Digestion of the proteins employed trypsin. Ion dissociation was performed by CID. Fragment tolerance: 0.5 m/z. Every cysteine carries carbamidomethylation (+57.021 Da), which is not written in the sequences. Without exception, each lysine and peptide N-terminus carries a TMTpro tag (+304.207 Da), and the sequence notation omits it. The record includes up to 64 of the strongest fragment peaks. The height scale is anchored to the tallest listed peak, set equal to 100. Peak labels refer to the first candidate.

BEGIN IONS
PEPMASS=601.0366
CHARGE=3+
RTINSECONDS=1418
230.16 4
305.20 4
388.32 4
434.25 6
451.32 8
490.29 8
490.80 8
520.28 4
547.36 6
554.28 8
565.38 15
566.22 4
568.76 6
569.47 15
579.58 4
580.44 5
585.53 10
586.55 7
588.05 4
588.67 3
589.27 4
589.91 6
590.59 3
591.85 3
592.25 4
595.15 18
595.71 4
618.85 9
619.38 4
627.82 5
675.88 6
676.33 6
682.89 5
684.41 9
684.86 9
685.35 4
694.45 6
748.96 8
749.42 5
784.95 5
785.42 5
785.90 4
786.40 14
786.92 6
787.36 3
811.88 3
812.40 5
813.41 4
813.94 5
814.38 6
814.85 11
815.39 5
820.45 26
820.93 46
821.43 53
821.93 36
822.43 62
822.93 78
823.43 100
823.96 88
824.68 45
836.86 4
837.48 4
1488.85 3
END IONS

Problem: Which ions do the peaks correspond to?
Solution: y1 = 451.32; y2 = 565.38; y3 = 694.45; y4 = 822.43; y5^2 = 627.82; y6^2 = 684.86; b1 = 434.25; b3^2 = 490.29; b4^2 = 554.28; b5^2 or y5-H2O^2 = 618.85; p-H2O^3 = 595.15; y2 isotope = 566.22

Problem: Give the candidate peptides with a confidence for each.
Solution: ELKQENK - confident, 99%

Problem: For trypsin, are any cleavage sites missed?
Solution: The sequence shows 1: after K3.